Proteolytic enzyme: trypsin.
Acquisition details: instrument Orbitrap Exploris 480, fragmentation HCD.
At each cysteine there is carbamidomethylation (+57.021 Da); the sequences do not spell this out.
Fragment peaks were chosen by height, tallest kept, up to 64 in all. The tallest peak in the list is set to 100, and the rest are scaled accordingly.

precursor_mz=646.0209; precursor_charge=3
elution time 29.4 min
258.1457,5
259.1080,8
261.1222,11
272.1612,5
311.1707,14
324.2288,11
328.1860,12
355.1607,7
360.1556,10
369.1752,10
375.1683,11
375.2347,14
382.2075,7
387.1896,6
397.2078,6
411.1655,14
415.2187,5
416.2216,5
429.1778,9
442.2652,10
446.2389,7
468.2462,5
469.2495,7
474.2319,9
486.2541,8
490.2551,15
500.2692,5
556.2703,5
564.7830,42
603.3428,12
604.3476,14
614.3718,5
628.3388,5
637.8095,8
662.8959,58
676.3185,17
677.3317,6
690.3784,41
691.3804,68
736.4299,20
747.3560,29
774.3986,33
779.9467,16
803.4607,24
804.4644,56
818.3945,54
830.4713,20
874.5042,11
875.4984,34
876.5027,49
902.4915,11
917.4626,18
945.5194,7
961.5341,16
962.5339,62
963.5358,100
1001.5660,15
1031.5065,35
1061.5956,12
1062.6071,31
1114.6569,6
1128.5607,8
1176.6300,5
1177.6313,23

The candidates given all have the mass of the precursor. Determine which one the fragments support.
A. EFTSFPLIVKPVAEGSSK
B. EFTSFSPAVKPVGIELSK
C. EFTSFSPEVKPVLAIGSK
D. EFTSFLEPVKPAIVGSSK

Selected: A, EFTSFPLIVKPVAEGSSK.

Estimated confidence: confident
Interpreted peaks:
- y8, 774.3986
- y9, 902.4915
- y10, 1001.5660
- y11, 1114.6569
- y12^2, 614.3718
- y13^2, 662.8959
- y14^2, 736.4299
- y15^2, 779.9467
- y16^2, 830.4713
- b2-H2O, 259.1080
- b3-H2O, 360.1556
Probably mixed in: LDVSALSLDSLR/2 at m/z 644.86, with b3 328.1860, y3 375.2347, b4 415.2187, b5 486.2541, y5 603.3428, y6 690.3784, y7 803.4607, y8 874.5042, y9 961.5341